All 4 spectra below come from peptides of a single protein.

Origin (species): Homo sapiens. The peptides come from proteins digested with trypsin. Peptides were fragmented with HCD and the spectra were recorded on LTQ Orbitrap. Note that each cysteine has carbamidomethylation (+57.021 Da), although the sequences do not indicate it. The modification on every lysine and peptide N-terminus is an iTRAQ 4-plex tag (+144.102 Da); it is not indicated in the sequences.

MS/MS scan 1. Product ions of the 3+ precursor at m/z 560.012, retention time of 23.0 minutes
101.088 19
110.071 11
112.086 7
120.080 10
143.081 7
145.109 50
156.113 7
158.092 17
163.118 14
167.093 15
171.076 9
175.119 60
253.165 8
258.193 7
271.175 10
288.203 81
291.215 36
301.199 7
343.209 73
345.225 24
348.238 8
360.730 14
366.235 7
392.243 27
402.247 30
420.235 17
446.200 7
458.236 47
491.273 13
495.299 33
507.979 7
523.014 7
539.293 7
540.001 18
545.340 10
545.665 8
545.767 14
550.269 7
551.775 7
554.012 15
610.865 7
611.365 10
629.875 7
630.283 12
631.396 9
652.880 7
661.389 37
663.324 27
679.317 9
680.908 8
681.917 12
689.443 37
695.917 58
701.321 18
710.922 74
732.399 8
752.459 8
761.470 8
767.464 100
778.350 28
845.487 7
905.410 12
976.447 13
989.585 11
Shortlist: {"LVTSKGDKELR": 0.99}
Peak identities:
101.088 19 ?
110.071 11 ?
112.086 7 imm R-NH3
120.080 10 ?
143.081 7 ?
145.109 50 intact tag
156.113 7 ?
158.092 17 y1-NH3
163.118 14 ?
167.093 15 ?
171.076 9 ?
175.119 60 y1
253.165 8 ?
258.193 7 b1
271.175 10 y2-NH3
288.203 81 y2
291.215 36 ?
301.199 7 ?
343.209 73 ?
345.225 24 y4^2
348.238 8 ?
360.730 14 ?
366.235 7 ?
392.243 27 ?
402.247 30 ?
420.235 17 ?
446.200 7 ?
458.236 47 ?
491.273 13 ?
495.299 33 b7^2
507.979 7 ?
523.014 7 ?
539.293 7 ?
540.001 18 ?
545.340 10 b4
545.665 8 ?
545.767 14 ?
550.269 7 ?
551.775 7 ?
554.012 15 p-H2O^3
610.865 7 y8^2
611.365 10 y8^2 isotope
629.875 7 ?
630.283 12 ?
631.396 9 b8^2
652.880 7 y9-NH3^2
661.389 37 y9^2
663.324 27 ?
679.317 9 ?
680.908 8 ?
681.917 12 ?
689.443 37 y4
695.917 58 b9^2
701.321 18 ?
710.922 74 y10^2
732.399 8 ?
752.459 8 b10^2
761.470 8 ?
767.464 100 ?
778.350 28 ?
845.487 7 ?
905.410 12 ?
976.447 13 ?
989.585 11 b7

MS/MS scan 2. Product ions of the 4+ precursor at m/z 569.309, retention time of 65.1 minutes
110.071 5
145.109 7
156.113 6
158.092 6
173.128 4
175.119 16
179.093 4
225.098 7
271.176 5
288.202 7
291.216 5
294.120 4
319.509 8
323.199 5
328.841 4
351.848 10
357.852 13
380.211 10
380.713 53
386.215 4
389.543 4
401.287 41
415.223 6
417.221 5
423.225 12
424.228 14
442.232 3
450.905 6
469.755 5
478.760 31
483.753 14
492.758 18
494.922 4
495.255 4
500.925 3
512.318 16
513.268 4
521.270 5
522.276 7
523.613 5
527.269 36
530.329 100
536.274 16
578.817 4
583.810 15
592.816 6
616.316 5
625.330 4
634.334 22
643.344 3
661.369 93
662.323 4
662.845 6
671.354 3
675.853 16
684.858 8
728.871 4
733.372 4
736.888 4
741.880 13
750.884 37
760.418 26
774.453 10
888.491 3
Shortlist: {"NNKDSHSLTTNIMEILR": 0.99}
Peak identities:
110.071 5 imm H
145.109 7 intact tag
156.113 6 ?
158.092 6 y1-NH3
173.128 4 ?
175.119 16 y1
179.093 4 ?
225.098 7 internal SH
271.176 5 y2-NH3
288.202 7 y2
291.216 5 ?
294.120 4 ?
319.509 8 ?
323.199 5 b3^2
328.841 4 b6^3
351.848 10 ?
357.852 13 b7^3
380.211 10 ?
380.713 53 b4^2
386.215 4 ?
389.543 4 ?
401.287 41 y3
415.223 6 b5-H2O^2
417.221 5 ?
423.225 12 ?
424.228 14 b5^2
442.232 3 ?
450.905 6 ?
469.755 5 ?
478.760 31 ?
483.753 14 b6-H2O^2
492.758 18 b6^2
494.922 4 ?
495.255 4 ?
500.925 3 b11^3
512.318 16 y4-H2O
513.268 4 ?
521.270 5 ?
522.276 7 ?
523.613 5 ?
527.269 36 b7-H2O^2
530.329 100 y4
536.274 16 b7^2
578.817 4 ?
583.810 15 b8-H2O^2
592.816 6 b8^2
616.316 5 ?
625.330 4 ?
634.334 22 b9-H2O^2
643.344 3 b9^2
661.369 93 y5
662.323 4 ?
662.845 6 ?
671.354 3 ?
675.853 16 ?
684.858 8 b10-H2O^2
728.871 4 ?
733.372 4 ?
736.888 4 ?
741.880 13 b11-H2O^2
750.884 37 b11^2
760.418 26 b4
774.453 10 y6
888.491 3 y7

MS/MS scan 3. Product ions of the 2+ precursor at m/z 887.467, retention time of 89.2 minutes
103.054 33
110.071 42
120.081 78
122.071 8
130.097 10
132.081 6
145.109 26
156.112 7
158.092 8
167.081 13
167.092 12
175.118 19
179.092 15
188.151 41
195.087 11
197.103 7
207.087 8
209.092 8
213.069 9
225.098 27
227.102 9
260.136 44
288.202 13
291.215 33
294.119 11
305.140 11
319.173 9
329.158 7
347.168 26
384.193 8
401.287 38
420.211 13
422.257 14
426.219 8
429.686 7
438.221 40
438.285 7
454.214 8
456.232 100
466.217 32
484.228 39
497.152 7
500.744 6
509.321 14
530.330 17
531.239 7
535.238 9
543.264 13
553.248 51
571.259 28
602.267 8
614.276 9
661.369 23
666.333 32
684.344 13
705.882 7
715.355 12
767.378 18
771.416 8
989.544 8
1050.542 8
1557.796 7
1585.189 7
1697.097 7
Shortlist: {"DSHSLTTNIMEILR": 0.99}
Peak identities:
103.054 33 ?
110.071 42 imm H
120.081 78 ?
122.071 8 ?
130.097 10 ?
132.081 6 ?
145.109 26 intact tag
156.112 7 ?
158.092 8 y1-NH3
167.081 13 ?
167.092 12 ?
175.118 19 y1
179.092 15 ?
188.151 41 ?
195.087 11 ?
197.103 7 internal SH-CO
207.087 8 internal SH-H2O
209.092 8 ?
213.069 9 ?
225.098 27 internal SH
227.102 9 ?
260.136 44 b1
288.202 13 y2
291.215 33 ?
294.119 11 ?
305.140 11 ?
319.173 9 a2
329.158 7 b2-H2O
347.168 26 b2
384.193 8 ?
401.287 38 y3
420.211 13 ?
422.257 14 ?
426.219 8 ?
429.686 7 ?
438.221 40 ?
438.285 7 ?
454.214 8 ?
456.232 100 a3
466.217 32 b3-H2O
484.228 39 b3
497.152 7 ?
500.744 6 b8^2
509.321 14 ?
530.330 17 y4
531.239 7 ?
535.238 9 ?
543.264 13 a4
553.248 51 b4-H2O
571.259 28 b4
602.267 8 ?
614.276 9 ?
661.369 23 y5
666.333 32 b5-H2O
684.344 13 b5
705.882 7 ?
715.355 12 ?
767.378 18 b6-H2O
771.416 8 ?
989.544 8 y8
1050.542 8 ?
1557.796 7 ?
1585.189 7 ?
1697.097 7 ?

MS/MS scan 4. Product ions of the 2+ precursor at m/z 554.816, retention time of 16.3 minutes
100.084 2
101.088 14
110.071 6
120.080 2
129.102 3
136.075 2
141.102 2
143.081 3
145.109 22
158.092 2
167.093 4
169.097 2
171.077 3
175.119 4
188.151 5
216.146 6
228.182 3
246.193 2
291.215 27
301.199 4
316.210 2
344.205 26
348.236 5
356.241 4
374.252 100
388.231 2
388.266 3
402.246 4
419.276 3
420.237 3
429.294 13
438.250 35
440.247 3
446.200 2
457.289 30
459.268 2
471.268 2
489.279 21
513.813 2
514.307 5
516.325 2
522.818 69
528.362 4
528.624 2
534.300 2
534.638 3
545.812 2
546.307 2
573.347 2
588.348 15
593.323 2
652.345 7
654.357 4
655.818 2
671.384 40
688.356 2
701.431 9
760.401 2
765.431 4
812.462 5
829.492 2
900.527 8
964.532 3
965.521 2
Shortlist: {"AQLVDM[+15.9949]K": 0.99}
Peak identities:
100.084 2 ?
101.088 14 ?
110.071 6 ?
120.080 2 ?
129.102 3 ?
136.075 2 ?
141.102 2 ?
143.081 3 ?
145.109 22 intact tag
158.092 2 ?
167.093 4 ?
169.097 2 ?
171.077 3 ?
175.119 4 ?
188.151 5 a1
216.146 6 b1
228.182 3 ?
246.193 2 ?
291.215 27 y1
301.199 4 ?
316.210 2 a2
344.205 26 b2
348.236 5 ?
356.241 4 ?
374.252 100 y2-CH4SO
388.231 2 ?
388.266 3 ?
402.246 4 ?
419.276 3 ?
420.237 3 y2-H2O
429.294 13 a3
438.250 35 y2
440.247 3 ?
446.200 2 ?
457.289 30 b3
459.268 2 ?
471.268 2 ?
489.279 21 y3-CH4SO
513.813 2 ?
514.307 5 ?
516.325 2 ?
522.818 69 p-CH4SO^2
528.362 4 ?
528.624 2 ?
534.300 2 ?
534.638 3 ?
545.812 2 p-H2O^2
546.307 2 p-NH3^2
573.347 2 ?
588.348 15 y4-CH4SO
593.323 2 ?
652.345 7 y4
654.357 4 b5-NH3
655.818 2 ?
671.384 40 b5
688.356 2 ?
701.431 9 y5-CH4SO
760.401 2 ?
765.431 4 y5
812.462 5 ?
829.492 2 y6-CH4SO
900.527 8 ?
964.532 3 ?
965.521 2 ?

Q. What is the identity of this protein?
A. Fibrinogen alpha chain (FGA, P02671).

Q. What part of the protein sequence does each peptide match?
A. NNKDSHSLTTNIMEILR (98-114), DSHSLTTNIMEILR (101-114), AQLVDMK (161-167), LVTSKGDKELR (433-443).

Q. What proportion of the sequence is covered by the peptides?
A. 35 of 866 residues (4%).